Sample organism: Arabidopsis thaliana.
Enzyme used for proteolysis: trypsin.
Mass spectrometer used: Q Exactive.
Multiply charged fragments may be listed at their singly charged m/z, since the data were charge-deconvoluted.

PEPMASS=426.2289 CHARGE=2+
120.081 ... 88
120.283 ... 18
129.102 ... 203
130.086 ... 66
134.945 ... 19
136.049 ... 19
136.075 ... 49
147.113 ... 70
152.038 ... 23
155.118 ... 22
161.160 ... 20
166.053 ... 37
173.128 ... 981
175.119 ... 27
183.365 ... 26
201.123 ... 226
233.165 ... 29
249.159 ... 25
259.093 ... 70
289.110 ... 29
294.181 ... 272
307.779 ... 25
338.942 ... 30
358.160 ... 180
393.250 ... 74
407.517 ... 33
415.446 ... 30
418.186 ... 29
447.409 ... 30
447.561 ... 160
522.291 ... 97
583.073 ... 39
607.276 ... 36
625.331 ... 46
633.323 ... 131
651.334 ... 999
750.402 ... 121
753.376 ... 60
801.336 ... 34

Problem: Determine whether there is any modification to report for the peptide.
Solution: Negative.

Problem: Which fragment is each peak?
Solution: y1 +K (147.113), y2 +F (294.181), y3 +V (393.250), y4 +E (522.291), y5 +E (651.334), y6 +V (750.402), b2 +TV (201.123), y1-H2O (129.102), y1-NH3 (130.086), y5-H2O (633.323), a2 (173.128), internal-EE (259.093), internal-VEE (358.160), imm(F) (120.081)

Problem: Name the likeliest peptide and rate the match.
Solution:
1. TVEEVFK: near certain

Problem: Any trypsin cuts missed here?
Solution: Zero.

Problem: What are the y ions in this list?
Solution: y1, y2, y3, y4, y5 and y6.

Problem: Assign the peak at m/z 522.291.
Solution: m/z 522.291 represents y4, namely the last 4 residues (EVFK), charge 1+.

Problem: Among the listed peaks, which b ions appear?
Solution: b2.